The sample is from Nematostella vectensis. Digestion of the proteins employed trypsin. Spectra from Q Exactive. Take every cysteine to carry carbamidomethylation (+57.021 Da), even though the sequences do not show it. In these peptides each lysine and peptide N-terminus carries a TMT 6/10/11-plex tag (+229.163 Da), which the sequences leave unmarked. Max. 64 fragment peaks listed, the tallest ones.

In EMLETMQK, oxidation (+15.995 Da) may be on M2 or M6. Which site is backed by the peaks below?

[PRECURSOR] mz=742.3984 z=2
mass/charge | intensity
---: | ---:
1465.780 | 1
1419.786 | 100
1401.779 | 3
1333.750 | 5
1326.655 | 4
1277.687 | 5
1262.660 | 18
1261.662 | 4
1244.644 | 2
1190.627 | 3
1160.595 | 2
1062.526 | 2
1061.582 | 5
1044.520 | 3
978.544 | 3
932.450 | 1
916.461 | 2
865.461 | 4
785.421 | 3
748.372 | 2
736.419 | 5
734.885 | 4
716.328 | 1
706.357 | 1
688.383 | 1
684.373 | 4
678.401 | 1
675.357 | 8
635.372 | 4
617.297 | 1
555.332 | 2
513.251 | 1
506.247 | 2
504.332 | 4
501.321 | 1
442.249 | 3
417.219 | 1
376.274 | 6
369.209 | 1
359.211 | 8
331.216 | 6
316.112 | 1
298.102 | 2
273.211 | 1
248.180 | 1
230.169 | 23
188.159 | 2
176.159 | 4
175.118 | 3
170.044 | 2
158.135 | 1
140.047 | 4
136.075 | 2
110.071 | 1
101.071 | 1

What is seen for y3 at 635.372, y4 at 736.419 and y5 at 865.461 fits M2 and does not fit M6. The peptide is EM[Oxidation]LETMQK, with the modification on M2.

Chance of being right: 99%
Fragment assignments:
y1 376.27
y2 504.33
y3 635.37
y4 736.42
y5 865.46
y6 978.54
b1 359.21
b2 506.25
b4 748.37
y7-CH4SO 1061.58
b2-CH4SO 442.25
b3-CH4SO 555.33
b4-CH4SO 684.37
b5-CH4SO 785.42
b6-CH4SO 916.46
b7-CH4SO 1044.52
a1 331.22
imm Q 101.07
cleaved tag 230.17